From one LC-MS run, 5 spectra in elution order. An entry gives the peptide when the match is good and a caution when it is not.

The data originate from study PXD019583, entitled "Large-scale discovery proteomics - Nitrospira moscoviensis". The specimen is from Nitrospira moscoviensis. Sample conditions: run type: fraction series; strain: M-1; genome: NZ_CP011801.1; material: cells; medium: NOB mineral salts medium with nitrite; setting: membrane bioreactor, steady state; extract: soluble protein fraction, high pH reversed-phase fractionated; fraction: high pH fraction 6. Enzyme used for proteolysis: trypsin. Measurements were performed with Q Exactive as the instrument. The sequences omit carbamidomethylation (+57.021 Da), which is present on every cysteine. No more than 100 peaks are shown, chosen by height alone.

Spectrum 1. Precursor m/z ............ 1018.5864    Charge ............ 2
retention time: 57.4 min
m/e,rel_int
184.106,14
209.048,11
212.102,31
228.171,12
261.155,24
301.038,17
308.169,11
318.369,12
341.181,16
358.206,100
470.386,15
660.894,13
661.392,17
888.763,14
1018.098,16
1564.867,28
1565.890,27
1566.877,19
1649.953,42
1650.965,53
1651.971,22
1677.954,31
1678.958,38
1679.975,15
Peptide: VKELVAQPIRDAIMIPNK selected as M+1
Assignment confidence: good
Formula: C91H159N25O25S
Theoretical neutral mass: 2034.1660 Da
Explained intensity: 61%
Peak identities:
184.106: internal PN-CO
212.102: internal PN
228.171: b2
261.155: y2
341.181: y3-NH3
358.206: y3
660.894: b12++
661.392: b12++ isotope
1564.867: b14
1565.890: y14
1677.954: b15
1678.958: y15
1679.975: y15 isotope

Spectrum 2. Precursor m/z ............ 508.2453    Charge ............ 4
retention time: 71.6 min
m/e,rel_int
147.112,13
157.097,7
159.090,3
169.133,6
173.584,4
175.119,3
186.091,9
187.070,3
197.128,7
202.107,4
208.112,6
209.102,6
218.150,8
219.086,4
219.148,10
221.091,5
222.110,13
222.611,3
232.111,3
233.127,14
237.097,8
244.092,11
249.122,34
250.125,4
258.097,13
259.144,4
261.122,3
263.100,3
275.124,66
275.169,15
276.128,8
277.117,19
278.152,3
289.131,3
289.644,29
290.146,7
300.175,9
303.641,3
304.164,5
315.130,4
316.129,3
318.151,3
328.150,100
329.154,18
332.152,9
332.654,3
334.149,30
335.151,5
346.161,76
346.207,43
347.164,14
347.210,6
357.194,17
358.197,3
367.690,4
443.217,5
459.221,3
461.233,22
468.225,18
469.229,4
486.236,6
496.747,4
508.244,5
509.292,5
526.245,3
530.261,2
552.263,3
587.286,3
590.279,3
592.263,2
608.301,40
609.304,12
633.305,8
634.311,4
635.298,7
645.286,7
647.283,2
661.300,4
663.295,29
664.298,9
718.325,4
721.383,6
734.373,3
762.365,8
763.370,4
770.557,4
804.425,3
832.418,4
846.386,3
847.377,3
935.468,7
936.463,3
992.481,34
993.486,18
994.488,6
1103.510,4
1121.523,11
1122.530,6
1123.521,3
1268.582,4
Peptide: HHAPYGVFEGMT[Dehydrated]IFDAGAK
Assignment confidence: good
Formula: C94H132N24O25S
Theoretical neutral mass: 2028.9516 Da
Mass error: +0.2 ppm
Explained intensity: 75%
Peak identities:
147.112: y1
157.097: internal GV
169.133: internal T[Dehydrated]I-CO
173.584: b3++
187.070: internal EG
197.128: internal T[Dehydrated]I
209.102: internal HA
218.150: y2
221.091: internal YG
222.110: b4++
222.611: b4++ isotope
233.127: internal PY-CO
244.092: internal DAG
249.122: internal FE-CO
250.125: internal FE-CO isotope
261.122: internal PY
263.100: internal FD
275.124: b2
275.169: y3
276.128: b2 isotope
277.117: internal FE
303.641: b5++
304.164: internal GVF
315.130: internal DAGA
328.150: b3-H2O
329.154: b3-H2O isotope
332.152: b6++
332.654: b6++ isotope
346.161: b3
346.207: y4
347.164: b3 isotope
347.210: y4 isotope
443.217: b4
459.221: internal T[Dehydrated]IFD
461.233: y5
496.747: y10++
508.244: precursor++++
552.263: y11-H2O++
608.301: y6
609.304: y6 isotope
635.298: a6
645.286: b6-H2O
663.295: b6
664.298: b6 isotope
721.383: y7
734.373: a7
762.365: b7
763.370: b7 isotope
804.425: y8
935.468: y9
936.463: y9 isotope
992.481: y10
993.486: y10 isotope
994.488: y10 2nd isotope
1103.510: y11-H2O
1121.523: y11
1122.530: y11 isotope
1268.582: y12

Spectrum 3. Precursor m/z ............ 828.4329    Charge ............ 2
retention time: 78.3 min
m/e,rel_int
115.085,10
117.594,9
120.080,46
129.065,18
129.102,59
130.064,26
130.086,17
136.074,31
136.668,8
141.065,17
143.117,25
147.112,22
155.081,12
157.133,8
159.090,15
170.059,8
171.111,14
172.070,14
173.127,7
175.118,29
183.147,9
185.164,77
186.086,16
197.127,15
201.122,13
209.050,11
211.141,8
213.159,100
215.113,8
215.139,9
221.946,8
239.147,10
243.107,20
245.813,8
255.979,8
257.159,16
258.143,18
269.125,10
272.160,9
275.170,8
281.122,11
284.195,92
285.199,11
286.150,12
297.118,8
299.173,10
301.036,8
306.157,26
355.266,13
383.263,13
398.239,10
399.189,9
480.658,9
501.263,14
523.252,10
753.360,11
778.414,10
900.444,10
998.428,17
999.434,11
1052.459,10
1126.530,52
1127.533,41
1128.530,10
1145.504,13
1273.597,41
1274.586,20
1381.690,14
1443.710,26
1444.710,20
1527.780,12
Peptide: VLAVFPEYLTPEQK and a sodium ion in place of a proton (+21.982 Da), position not fixed by the fragments
Assignment confidence: good
Peak identities:
120.080: F immonium
129.102: y1-H2O
130.086: y1-NH3
136.074: Y immonium
143.117: internal AV-CO
147.112: y1
171.111: internal AV
185.164: a2
197.127: internal LT-H2O
213.159: b2
215.139: internal LT
257.159: y2-H2O
258.143: y2-NH3
275.170: y2
284.195: b3
285.199: b3 isotope
355.266: a4
383.263: b4
523.252: y4
900.444: y7
1126.530: y9
1127.533: y9 isotope
1128.530: y9 2nd isotope
1273.597: y10
1381.690: b12
1443.710: y12
1444.710: y12 isotope

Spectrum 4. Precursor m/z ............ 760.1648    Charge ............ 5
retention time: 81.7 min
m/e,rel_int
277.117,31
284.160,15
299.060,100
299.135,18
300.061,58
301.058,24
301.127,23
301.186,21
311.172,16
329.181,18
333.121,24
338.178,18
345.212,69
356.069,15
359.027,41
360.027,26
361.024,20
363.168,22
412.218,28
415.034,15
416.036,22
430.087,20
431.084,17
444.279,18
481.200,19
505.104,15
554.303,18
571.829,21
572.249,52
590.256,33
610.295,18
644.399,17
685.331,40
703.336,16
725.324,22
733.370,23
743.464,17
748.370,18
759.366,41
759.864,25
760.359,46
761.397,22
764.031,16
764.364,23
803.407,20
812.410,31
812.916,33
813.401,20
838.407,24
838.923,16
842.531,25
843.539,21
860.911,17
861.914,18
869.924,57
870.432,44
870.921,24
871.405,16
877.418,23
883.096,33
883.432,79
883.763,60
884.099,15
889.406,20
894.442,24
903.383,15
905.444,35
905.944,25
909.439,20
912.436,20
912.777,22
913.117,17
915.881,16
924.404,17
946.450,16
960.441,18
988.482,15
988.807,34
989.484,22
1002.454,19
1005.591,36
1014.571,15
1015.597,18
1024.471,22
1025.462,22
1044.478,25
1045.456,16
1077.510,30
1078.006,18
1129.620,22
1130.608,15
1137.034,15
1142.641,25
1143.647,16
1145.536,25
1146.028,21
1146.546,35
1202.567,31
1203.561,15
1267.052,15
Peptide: EKATCLEGATSPFLHDDLAN[Deamidated]GTCYHYVVTVVTPK selected as M+2
Assignment confidence: good
Formula: C167H256N42O55S2
Theoretical neutral mass: 3793.7968 Da
Explained intensity: 50%
Peak identities:
301.127: internal YH
301.186: a3
311.172: b3-H2O
329.181: b3
333.121: internal ATC
345.212: y3
412.218: b4-H2O
444.279: y4
481.200: internal LHDD
571.829: y10++
572.249: b5-H2O
590.256: b5
610.295: internal PFLHD
644.399: y6
685.331: b6-H2O
703.336: b6
725.324: internal PFLHDD
733.370: y12++
743.464: y7
764.031: y20+++
764.364: y20+++ isotope
803.407: y14-H2O++
812.410: y14++
812.916: y14++ isotope
842.531: y8
843.539: y8 isotope
860.911: y15-H2O++
869.924: y15++
870.432: y15++ isotope
871.405: b8-H2O
883.096: y23+++
883.432: y23+++ isotope
883.763: y23+++ 2nd isotope
884.099: y23+++ 3rd isotope
889.406: b8
905.444: y16++
905.944: y16++ isotope
960.441: b9
988.482: y27+++
988.807: y27+++ isotope
1005.591: y9
1044.478: b10-NH3
1137.034: y20-NH3++
1142.641: y10
1143.647: y10 isotope
1145.536: y20++

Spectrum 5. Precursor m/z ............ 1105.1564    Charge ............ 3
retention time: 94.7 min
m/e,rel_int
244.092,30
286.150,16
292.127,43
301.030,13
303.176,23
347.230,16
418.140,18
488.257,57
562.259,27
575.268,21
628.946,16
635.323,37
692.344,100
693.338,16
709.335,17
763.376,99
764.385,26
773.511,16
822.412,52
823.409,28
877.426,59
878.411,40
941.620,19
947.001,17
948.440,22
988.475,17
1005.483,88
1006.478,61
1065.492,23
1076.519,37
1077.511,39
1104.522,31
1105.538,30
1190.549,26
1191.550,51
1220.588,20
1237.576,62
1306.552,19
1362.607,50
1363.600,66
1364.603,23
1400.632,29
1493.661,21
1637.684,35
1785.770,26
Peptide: KGNFDFINETAYQFGSMGDNAGANAGFGQQR selected as M+1
Assignment confidence: tentative
Also possible: KGNFDFINETAYQFGSMGDN[Deamidated]AGANAGFGQQR (speculative)
Deamidation and a 13C precursor both add about 1 Da.
Peak identities (top candidate):
244.092: internal NE
286.150: y2-NH3
292.127: internal YQ
303.176: y2
418.140: internal MGDN
488.257: y4
562.259: b5
575.268: b10-NH3++
635.323: y5
692.344: y6
709.335: b6
763.376: y7
764.385: y7 isotope
822.412: b7
823.409: b7 isotope
877.426: y8
1005.483: y10
1006.478: y10 isotope
1065.492: b9
1076.519: y11
1190.549: y12
1191.550: y12 isotope
1237.576: b11
1362.607: y14
1363.600: y14 isotope
1364.603: y14 2nd isotope
1400.632: b12
1493.661: y15
1637.684: y17